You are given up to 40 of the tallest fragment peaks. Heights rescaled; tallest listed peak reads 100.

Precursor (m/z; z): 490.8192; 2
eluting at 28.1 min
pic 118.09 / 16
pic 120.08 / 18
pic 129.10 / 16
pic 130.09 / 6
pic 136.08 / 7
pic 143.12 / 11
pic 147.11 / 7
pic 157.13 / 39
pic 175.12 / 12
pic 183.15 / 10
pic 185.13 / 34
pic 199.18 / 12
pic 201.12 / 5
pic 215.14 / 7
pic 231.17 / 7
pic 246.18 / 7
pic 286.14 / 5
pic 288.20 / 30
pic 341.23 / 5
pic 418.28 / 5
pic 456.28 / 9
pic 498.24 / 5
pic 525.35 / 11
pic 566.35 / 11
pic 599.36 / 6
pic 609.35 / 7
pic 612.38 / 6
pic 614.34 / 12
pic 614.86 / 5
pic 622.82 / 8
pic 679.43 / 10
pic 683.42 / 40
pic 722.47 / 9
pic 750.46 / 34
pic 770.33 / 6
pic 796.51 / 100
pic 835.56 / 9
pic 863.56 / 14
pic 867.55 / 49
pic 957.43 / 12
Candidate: LALARPGALV, probability 0.99
Mods: none
Chemical formula: C45H81N13O11
Calculated monoisotopic mass: 979.6179 Da
Precursor error: +6.1 ppm
Bonds covered: 8 of 9
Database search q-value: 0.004
Neutral mass: 979.624 Da
Order not fixed by the main ion series: P6-G7
Peak annotations:
* 118.09 = y1
* 231.17 = y2
* 456.28 = y5
* 612.38 = y6
* 683.42 = y7
* 796.51 = y8
* 867.55 = y9
* 185.13 = b2
* 525.35 = b5
* 679.43 = b7
* 750.46 = b8
* 863.56 = b9
* 157.13 = a2
* 722.47 = a8
* 341.23 = LAR internal

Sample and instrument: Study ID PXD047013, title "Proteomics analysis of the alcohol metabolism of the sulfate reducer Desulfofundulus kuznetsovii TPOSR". Species: Desulfofundulus sp. TPOSR. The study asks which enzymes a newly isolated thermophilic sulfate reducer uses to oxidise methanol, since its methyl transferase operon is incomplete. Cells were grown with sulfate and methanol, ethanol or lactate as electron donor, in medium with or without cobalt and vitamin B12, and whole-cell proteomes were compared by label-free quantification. Conditions of this sample: strain: TPOSR (DSM 110707); genome: GCF_011393055.1; material: cells; treatment: lactate (20 mM) as electron donor; time: mid-exponential phase. Cleavage enzyme: trypsin. MS/MS on Orbitrap Exploris 480, fragmentation by HCD.